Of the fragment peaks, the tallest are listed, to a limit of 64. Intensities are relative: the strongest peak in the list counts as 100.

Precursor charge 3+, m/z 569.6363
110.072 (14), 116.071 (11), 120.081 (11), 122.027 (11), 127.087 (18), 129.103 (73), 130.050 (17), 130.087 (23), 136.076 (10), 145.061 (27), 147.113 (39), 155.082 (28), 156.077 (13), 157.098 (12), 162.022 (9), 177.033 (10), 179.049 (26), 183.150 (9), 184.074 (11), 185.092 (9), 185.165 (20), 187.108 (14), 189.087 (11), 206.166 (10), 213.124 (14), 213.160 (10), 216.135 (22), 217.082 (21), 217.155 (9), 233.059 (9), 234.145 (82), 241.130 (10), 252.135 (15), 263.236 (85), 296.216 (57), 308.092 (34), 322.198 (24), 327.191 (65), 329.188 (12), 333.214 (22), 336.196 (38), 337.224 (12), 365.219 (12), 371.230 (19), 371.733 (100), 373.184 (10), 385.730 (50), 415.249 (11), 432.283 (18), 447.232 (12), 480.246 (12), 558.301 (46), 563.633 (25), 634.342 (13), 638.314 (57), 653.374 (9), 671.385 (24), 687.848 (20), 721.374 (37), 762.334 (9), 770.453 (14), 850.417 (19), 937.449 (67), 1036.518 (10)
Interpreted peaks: y2 = 234.145, y1-H2O = 129.103, y9 = 937.449, b6-H2O++ = 327.191, b12++ = 638.314, b7++ = 385.730, b5 = 558.301, y1 = 147.113, b6++ = 336.196, y7 = 721.374, prec-H2O+++ = 563.633, b6 = 671.385, y1-NH3 = 130.087, y3 = 333.214, y2-H2O = 216.135, int(SE) = 217.082, int(LV-CO) = 185.165, b13++ = 687.848, y8 = 850.417, y4 = 432.283, b7 = 770.453, int(VS) = 187.108, y6 = 634.342, int(SE-CO) = 189.087, b3 = 373.184, y10 = 1036.518, int(LV) = 213.160, b2-NH3 = 241.130, b6-H2O = 653.374
Candidates, best first: {"TRDGKLVSESSDVVSK": "near certain, 99%"}
Mods: none | Elemental formula: C70H123N21O28 | Monoisotopic mass: 1705.8846 Da | Precursor error: +1.4 ppm | Protein's organism: Mus musculus | Precursor neutral mass: 1705.887 Da | Stretches of unproven order: T1-D3, G4-K5, S11-D12

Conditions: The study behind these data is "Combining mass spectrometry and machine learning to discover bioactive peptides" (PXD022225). The sample derives from Mus musculus. Experimental condition: material: liver; strain: C57BL/KS; genotype: Lepr db/+; health: lean control; time: age 15 weeks. The peptides were analyzed without enzymatic digestion. Peptide fragmentation: HCD.